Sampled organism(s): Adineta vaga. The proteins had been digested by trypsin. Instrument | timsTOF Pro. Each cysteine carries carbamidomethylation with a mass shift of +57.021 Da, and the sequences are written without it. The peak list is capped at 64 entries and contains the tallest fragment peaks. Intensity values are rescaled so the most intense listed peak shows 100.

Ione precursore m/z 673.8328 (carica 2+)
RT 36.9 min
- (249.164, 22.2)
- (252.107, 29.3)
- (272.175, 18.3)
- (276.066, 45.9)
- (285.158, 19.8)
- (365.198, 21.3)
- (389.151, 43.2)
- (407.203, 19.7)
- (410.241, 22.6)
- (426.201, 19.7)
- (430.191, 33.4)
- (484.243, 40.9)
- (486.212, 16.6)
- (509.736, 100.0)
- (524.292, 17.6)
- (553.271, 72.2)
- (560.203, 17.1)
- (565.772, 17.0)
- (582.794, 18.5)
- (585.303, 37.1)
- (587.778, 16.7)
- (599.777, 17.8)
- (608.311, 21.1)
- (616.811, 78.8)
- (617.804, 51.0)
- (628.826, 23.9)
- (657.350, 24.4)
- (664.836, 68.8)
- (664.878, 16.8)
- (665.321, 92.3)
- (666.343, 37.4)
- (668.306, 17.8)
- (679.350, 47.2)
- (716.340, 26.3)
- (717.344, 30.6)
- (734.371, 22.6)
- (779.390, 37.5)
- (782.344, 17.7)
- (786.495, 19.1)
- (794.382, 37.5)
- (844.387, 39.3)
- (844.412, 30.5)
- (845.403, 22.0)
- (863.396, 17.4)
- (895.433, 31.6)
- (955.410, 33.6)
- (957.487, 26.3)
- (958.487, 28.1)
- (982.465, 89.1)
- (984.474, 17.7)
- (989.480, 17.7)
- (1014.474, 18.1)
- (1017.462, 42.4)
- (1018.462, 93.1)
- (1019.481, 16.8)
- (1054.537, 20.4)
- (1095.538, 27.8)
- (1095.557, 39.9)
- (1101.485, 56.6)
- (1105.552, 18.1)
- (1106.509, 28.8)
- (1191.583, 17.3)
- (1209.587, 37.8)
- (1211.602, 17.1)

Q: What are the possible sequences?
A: HNLSLNDCFVK
Certainty: firm, 99%

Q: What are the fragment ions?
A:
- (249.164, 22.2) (n/a)
- (252.107, 29.3) (b2)
- (272.175, 18.3) (n/a)
- (276.066, 45.9) (n/a)
- (285.158, 19.8) (n/a)
- (365.198, 21.3) (b3)
- (389.151, 43.2) (n/a)
- (407.203, 19.7) (n/a)
- (410.241, 22.6) (n/a)
- (426.201, 19.7) (n/a)
- (430.191, 33.4) (SLND internal)
- (484.243, 40.9) (n/a)
- (486.212, 16.6) (n/a)
- (509.736, 100.0) (n/a)
- (524.292, 17.6) (n/a)
- (553.271, 72.2) (y4)
- (560.203, 17.1) (n/a)
- (565.772, 17.0) (n/a)
- (582.794, 18.5) (n/a)
- (585.303, 37.1) (n/a)
- (587.778, 16.7) (n/a)
- (599.777, 17.8) (n/a)
- (608.311, 21.1) (n/a)
- (616.811, 78.8) (n/a)
- (617.804, 51.0) (n/a)
- (628.826, 23.9) (n/a)
- (657.350, 24.4) (n/a)
- (664.836, 68.8) (p-H2O^2)
- (664.878, 16.8) (n/a)
- (665.321, 92.3) (p-NH3^2)
- (666.343, 37.4) (n/a)
- (668.306, 17.8) (y5)
- (679.350, 47.2) (b6)
- (716.340, 26.3) (n/a)
- (717.344, 30.6) (n/a)
- (734.371, 22.6) (n/a)
- (779.390, 37.5) (n/a)
- (782.344, 17.7) (y6)
- (786.495, 19.1) (n/a)
- (794.382, 37.5) (b7)
- (844.387, 39.3) (n/a)
- (844.412, 30.5) (n/a)
- (845.403, 22.0) (n/a)
- (863.396, 17.4) (n/a)
- (895.433, 31.6) (y7)
- (955.410, 33.6) (n/a)
- (957.487, 26.3) (n/a)
- (958.487, 28.1) (n/a)
- (982.465, 89.1) (y8)
- (984.474, 17.7) (n/a)
- (989.480, 17.7) (n/a)
- (1014.474, 18.1) (n/a)
- (1017.462, 42.4) (n/a)
- (1018.462, 93.1) (n/a)
- (1019.481, 16.8) (n/a)
- (1054.537, 20.4) (n/a)
- (1095.538, 27.8) (n/a)
- (1095.557, 39.9) (y9)
- (1101.485, 56.6) (b9)
- (1105.552, 18.1) (n/a)
- (1106.509, 28.8) (n/a)
- (1191.583, 17.3) (y10-H2O)
- (1209.587, 37.8) (y10)
- (1211.602, 17.1) (n/a)

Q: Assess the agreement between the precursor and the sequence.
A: Computed m/z 673.8297, giving +4.6 ppm error.